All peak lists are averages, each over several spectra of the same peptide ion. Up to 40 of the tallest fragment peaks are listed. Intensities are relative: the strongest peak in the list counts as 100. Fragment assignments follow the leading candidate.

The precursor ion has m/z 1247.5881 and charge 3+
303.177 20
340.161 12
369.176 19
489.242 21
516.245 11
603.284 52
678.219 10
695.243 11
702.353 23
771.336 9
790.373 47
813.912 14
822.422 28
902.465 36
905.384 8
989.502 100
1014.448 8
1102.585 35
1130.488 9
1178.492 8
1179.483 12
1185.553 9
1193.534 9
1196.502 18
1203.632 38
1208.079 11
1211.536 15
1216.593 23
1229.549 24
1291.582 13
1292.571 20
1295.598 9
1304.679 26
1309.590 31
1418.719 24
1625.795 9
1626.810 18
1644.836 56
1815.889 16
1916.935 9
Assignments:
303.177,y2
340.161,internal PQN
369.176,internal PAAE
489.242,y4
516.245,internal PAAEF
603.284,y5
678.219,b6-NH3
695.243,b6
702.353,y6
813.912,y15-NH3^2
822.422,y15^2
902.465,y8
905.384,b8
989.502,y9
1102.585,y10
1178.492,b11-H2O
1179.483,b11-NH3
1196.502,b11
1203.632,y11
1208.079,y23-NH3^2
1216.593,y23^2
1291.582,b12-H2O
1292.571,b12-NH3
1304.679,y12
1309.590,b12
1418.719,y13
1626.810,y15-NH3
1815.889,y17
1916.935,y18
What it could be:
  AFDNSC(cam)PLSGFIPAAEFTGDPQNTTLSLSVNGEQR - high
Theoretical neutral mass: 3739.7424 Da
Residues the ladder does not order: A1-C6, P7-L8, S9-F11, P13-F17, G19-D20, P21-Q22, L28-S29, G32-E33, Q34-R35

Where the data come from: The sample was taken from Escherichia coli. Ions fragmented via HCD.